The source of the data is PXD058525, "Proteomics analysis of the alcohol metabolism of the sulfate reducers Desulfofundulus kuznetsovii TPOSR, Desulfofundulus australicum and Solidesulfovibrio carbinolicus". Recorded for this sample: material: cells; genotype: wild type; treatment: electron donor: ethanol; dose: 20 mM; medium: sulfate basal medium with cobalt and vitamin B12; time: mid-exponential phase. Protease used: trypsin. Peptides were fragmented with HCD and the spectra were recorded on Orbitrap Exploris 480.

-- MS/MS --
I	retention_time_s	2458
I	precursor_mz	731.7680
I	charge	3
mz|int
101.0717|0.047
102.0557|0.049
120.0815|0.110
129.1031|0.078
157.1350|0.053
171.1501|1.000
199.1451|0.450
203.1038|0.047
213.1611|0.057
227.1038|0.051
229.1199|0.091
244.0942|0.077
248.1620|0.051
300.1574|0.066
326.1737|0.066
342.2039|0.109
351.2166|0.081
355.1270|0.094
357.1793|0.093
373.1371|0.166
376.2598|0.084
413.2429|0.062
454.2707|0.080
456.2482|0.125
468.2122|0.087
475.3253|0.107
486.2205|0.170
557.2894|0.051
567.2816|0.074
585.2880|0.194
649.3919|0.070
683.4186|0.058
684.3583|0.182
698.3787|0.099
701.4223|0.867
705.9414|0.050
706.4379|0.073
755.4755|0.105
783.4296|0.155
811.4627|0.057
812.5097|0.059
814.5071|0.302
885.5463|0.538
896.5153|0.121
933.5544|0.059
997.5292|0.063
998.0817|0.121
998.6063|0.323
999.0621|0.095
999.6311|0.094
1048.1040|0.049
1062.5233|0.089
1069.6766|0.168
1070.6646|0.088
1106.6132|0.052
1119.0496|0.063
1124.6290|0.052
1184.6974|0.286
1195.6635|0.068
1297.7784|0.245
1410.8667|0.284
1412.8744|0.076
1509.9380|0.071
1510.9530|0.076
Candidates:
* VVEDQLVLLDAIALPEVKTK	99%
Mods: none
Calculated mass: 2192.2668 Da
Error: +7.0 ppm
Intensity explained: 80%
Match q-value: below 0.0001
Source protein: Large ribosomal subunit protein uL4 (rplD, A0A4V0YR38)
Location: 118-137
Order taken from the database: D4-L6, P15-E16, T19-K20
Ions assigned:
mz,ion
101.0717,Imm-Q
102.0557,Imm-E
129.1031,y1-H2O
171.1501,a2
199.1451,b2
213.1611,int LV
227.1038,int PE
229.1199,int VE
244.0942,int DQ
248.1620,y2
300.1574,int LDA
326.1737,int PEV
342.2039,int LLD
351.2166,y6 2+
355.1270,int EDQ-H2O
357.1793,int DQL
373.1371,int EDQ
376.2598,y3
413.2429,int LLDA
454.2707,int PEVK
456.2482,int DQLV
475.3253,y4
486.2205,int EDQL
649.3919,y12 2+
683.4186,y6-H2O
684.3583,b6
701.4223,y6
705.9414,y13 2+
706.4379,y13 2+ isotope
755.4755,y14 2+
783.4296,b7
814.5071,y7
885.5463,y8
896.5153,b8
933.5544,y17 2+
998.0817,y18 2+
1069.6766,y10
1106.6132,b10-H2O
1124.6290,b10
1184.6974,y11
1195.6635,b11
1297.7784,y12
1410.8667,y13
1509.9380,y14
1510.9530,y14 isotope